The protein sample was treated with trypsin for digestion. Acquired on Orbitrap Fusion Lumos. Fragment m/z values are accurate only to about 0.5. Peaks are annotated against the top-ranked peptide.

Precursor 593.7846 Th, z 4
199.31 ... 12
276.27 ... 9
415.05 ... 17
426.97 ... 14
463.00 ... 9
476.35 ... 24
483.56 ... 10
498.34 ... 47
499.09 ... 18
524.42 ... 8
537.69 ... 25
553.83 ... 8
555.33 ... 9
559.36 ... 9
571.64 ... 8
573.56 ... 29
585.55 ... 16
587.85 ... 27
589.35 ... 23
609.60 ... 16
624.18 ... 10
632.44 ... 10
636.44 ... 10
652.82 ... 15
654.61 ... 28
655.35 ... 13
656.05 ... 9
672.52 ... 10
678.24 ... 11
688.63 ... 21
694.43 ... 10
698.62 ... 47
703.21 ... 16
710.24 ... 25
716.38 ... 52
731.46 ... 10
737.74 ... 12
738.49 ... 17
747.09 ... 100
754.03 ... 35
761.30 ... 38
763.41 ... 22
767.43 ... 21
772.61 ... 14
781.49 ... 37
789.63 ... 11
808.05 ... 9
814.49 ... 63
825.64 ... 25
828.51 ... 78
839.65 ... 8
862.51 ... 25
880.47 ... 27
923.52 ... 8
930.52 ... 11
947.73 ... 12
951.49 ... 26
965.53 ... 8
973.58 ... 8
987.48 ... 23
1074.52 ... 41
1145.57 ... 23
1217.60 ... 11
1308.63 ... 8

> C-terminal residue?
Lysine, i.e. K.

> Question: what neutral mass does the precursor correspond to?
From (m/z − 1.00728) × 4 we get 2371.109 Da.

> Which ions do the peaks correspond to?
ion	m/z
y2+	276.27
y13+++	498.34
precursor-H2O++++	589.35
y17+++	632.44
y18+++	678.24
b7+	694.43
y12++	698.62
y5+ or y20-H2O+++	710.24
y20+++	716.38
y13++	747.09
y21+++	754.03
b8-H2O+	763.41
b8+	781.49
b9-H2O+	862.51
b9+	880.47
y7+	930.52
y8+	987.48
y9+	1074.52
y10+	1145.57
y11+	1308.63

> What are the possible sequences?
LLGGHSESVPSYASGGYYRDEK - very strong, 99%

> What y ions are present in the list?
y2, y7, y8, y9, y10, y11, y12, y13, y17, y18, y20 and y21.